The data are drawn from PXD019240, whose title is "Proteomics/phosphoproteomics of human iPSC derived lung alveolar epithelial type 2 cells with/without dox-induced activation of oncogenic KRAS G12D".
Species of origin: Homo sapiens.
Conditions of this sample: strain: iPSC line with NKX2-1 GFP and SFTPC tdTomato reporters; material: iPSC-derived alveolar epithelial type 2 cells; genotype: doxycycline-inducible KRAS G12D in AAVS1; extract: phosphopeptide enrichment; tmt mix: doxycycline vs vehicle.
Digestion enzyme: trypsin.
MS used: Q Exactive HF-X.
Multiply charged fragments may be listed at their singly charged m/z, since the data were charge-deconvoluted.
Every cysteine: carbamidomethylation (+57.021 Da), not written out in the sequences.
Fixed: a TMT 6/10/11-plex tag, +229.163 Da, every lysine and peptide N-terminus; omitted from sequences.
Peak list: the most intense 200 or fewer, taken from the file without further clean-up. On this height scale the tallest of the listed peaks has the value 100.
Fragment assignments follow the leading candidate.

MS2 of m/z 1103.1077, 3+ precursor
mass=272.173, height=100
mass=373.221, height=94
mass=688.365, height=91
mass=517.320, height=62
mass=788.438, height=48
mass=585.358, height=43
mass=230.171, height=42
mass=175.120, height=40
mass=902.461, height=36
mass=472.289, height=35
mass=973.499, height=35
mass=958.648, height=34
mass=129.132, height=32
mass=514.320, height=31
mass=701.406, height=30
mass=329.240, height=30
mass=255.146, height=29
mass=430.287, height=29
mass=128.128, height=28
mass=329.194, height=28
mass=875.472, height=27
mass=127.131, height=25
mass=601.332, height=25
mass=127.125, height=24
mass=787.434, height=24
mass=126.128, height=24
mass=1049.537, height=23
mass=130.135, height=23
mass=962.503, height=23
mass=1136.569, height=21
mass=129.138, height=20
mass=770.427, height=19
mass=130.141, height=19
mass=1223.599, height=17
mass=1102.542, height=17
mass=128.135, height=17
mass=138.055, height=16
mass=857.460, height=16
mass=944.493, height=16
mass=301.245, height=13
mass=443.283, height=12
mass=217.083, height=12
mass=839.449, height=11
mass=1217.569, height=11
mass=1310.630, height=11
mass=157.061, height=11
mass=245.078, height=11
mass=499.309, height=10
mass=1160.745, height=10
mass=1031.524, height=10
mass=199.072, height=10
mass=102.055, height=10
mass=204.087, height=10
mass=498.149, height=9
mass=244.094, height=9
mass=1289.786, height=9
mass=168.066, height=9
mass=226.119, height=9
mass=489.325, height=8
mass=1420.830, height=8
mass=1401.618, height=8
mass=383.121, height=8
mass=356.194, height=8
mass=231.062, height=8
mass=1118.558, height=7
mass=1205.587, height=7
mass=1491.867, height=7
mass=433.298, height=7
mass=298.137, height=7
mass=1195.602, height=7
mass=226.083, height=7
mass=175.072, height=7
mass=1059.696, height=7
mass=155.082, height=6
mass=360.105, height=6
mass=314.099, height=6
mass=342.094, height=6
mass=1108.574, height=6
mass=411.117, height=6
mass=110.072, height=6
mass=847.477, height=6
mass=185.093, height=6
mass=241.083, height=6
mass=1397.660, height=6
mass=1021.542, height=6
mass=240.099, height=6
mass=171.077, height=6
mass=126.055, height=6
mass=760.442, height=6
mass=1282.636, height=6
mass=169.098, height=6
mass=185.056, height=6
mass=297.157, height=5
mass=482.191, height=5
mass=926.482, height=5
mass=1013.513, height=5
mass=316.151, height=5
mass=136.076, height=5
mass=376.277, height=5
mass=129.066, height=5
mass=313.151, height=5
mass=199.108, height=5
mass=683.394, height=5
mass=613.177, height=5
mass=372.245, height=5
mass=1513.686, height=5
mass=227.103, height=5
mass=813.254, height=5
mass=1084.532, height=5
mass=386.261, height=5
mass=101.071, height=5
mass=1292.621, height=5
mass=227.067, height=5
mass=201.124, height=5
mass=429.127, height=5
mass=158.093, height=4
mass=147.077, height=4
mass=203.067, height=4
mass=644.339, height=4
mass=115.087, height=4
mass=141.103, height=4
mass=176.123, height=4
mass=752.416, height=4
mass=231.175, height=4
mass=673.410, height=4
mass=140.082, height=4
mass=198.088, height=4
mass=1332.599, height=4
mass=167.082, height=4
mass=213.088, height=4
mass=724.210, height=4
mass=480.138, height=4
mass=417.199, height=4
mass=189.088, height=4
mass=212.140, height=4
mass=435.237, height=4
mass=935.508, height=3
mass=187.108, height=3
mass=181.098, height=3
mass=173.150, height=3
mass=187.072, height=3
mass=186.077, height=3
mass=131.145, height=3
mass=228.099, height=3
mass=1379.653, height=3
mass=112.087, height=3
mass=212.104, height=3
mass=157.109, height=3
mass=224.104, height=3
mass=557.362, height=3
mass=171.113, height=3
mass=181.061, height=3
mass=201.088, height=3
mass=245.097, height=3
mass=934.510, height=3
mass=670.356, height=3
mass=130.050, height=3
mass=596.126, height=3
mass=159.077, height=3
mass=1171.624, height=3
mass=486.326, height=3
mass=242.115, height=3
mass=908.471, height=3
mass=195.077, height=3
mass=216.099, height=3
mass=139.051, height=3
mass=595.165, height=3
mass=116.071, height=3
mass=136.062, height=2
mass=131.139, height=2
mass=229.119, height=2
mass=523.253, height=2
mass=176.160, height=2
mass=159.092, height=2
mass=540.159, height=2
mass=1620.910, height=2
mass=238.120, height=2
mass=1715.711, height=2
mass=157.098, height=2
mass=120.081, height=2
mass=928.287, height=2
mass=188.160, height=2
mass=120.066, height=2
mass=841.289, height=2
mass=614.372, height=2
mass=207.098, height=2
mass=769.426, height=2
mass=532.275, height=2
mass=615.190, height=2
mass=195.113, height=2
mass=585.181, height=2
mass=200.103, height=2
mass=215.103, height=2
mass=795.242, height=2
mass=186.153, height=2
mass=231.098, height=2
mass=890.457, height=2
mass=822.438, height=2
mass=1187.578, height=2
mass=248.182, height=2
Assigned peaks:
ion	m/z
immonium E	102.055
immonium R-NH3	112.087
reporter	126.128
reporter	127.125
reporter	127.131
reporter	128.128
reporter	128.135
reporter	129.132
reporter	129.138
reporter	130.135
reporter	130.141
reporter	131.139
reporter	131.145
int SS-CO	147.077
int SS-H2O	157.061
int SP-CO	157.098
y1-H2O	157.109
y1-NH3	158.093
int AD-CO	159.077
int SP-H2O	167.082
int VS-H2O	169.098
int TS-H2O	171.077
int TP-CO	171.113
int SS	175.072
y1	175.120
y1 isotope	176.123
int TP-H2O	181.098
int SD-H2O	185.056
int SP	185.093
int AD	187.072
int VS	187.108
int TS	189.088
int SE-H2O	199.072
int TP	199.108
int EA	201.088
int VT	201.124
int SD	203.067
int DV	215.103
int SE	217.083
int DE-H2O	227.067
int EV	229.119
tag ion	230.171
int DD	231.062
tag ion isotope	231.175
int DE	245.078
y2-NH3	255.146
y2	272.173
a1	301.245
int VSE	316.151
b1	329.240
int DDE-H2O	342.094
y3-NH3	356.194
int DDE	360.105
y3	373.221
int SEVT	417.199
b2	430.287
y4	472.289
a3	489.325
b3-H2O	499.309
b3	517.320
y5	601.332
b4	614.372
y6-H2O	670.356
a5	673.410
b5-H2O	683.394
y6	688.365
b5	701.406
a6	760.442
y7-H2O	769.426
b6-H2O	770.427
y7	787.434
b6	788.438
a7	847.477
b7-H2O	857.460
b7	875.472
y8	902.461
a8	934.510
b8-H2O	944.493
b8	962.503
y9	973.499
a9	1021.542
b9-H2O	1031.524
b9	1049.537
y10-H2O	1084.532
a10	1108.574
b10-H2O	1118.558
b10	1136.569
a11	1195.602
b11-H2O	1205.587
y11	1217.569
b11	1223.599
a12	1282.636
b12-H2O	1292.621
b12	1310.630
y12	1332.599
b13-H2O	1379.653
b13	1397.660
y13-H3PO4	1401.618
Peptide call: VTSPSSSSSSSSSDS(+79.97)ES(+79.97)DDEADVSEVTPR
Assignment confidence: 80%
Close rivals: VTSPSSSSSSSSS(+79.97)DSES(+79.97)DDEADVSEVTPR, 10%
Same sequence; the site is what is uncertain.
Observed mass: 3306.301 Da